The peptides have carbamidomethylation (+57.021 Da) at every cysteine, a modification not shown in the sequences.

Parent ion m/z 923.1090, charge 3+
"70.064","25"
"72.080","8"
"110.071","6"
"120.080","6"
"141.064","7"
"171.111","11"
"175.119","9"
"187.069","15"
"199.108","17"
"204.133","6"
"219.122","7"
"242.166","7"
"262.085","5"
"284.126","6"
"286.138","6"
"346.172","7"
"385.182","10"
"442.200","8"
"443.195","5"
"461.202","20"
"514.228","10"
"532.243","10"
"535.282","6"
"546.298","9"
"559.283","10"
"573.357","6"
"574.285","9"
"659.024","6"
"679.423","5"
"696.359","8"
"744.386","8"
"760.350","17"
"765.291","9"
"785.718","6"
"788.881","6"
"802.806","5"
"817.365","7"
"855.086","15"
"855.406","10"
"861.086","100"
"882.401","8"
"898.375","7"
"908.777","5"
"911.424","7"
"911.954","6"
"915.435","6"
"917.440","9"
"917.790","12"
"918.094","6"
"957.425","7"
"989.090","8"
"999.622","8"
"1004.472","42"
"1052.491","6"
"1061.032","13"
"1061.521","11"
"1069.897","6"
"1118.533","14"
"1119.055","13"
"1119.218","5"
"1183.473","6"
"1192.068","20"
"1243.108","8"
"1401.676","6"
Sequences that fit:
#1 GEPTFDLGEDEIELGIGIHGEPGTER, highly likely, 90%
Modifications: none
Calculated monoisotopic mass: 2766.2984 Da
Matched intensity: 54%
Taxon: Haloferax mediterranei
Peak identities: 175.119 y1; 559.283 y5; 882.401 y8; 1052.491 y10; 1004.472 y19 2+; 1061.032 y20 2+; 1118.533 y21 2+; 1192.068 y22 2+; 861.086 y24 3+; 187.069 b2; 284.126 b3; 532.243 b5; 760.350 b7; 817.365 b8; 574.285 y11-H2O 2+; 514.228 b5-H2O; 917.440 parent-NH3 3+; 286.138 int. DLG; 346.172 int. PTF; 461.202 int. PTFD; 70.064 P immonium; 110.071 H immonium; 120.080 F immonium

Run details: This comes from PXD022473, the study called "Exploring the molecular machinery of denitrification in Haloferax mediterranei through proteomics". The sample was prepared from Haloferax mediterranei ATCC 33500. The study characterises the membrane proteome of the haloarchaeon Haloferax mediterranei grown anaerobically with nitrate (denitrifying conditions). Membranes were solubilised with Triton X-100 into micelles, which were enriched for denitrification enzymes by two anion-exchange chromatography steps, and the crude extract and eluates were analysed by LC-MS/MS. The sample: strain: R-4 (ATCC 33500); material: membrane fraction (detergent micelles); genotype: wild type; treatment: anaerobic with 50 mM nitrate (denitrifying); time: 6 days anaerobic incubation; medium: 20% salt water with 0.5% yeast extract; extract: Triton X-100 solubilised membrane proteins; method: reversed-phase peptide LC, positive ESI QTOF, Auto MS/MS. Enzymatic digestion was performed using trypsin. Fragmented using CID.